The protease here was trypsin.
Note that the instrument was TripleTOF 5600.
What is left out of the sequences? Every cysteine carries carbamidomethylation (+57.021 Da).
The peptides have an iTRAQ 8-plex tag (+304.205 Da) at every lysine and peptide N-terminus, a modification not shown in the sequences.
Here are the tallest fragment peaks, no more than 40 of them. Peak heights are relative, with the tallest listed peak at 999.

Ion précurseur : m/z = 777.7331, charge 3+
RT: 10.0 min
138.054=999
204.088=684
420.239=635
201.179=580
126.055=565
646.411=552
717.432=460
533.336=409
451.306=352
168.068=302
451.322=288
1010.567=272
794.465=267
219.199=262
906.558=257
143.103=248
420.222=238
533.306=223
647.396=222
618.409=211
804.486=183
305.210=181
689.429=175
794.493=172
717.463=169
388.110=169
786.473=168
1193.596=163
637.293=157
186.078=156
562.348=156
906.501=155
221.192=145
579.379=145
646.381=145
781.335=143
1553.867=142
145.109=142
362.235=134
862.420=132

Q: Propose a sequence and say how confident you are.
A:
1. DLLASM(ox)QNQSESQQK, 0.99

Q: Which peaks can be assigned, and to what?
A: 451.32 is y1, 579.38 is y2, 794.47 is y4, 420.24 is b1, 646.41 is b3, 717.43 is b4, 804.49 is b5, 1193.60 is b8, 562.35 is y2-17, 689.43 is y3-18, 906.50 is y5-17, 786.47 is b5-18, 618.41 is a3

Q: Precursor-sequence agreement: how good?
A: The m/z calculates to 777.7405, so the error is -9.5 ppm.

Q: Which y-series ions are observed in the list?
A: y1, y2 and y4.

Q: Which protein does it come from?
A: 26S proteasome non-ATPase regulatory subunit 4 homolog (Ahy_A01g003961, A0A445EUE2), residues 379 to 393.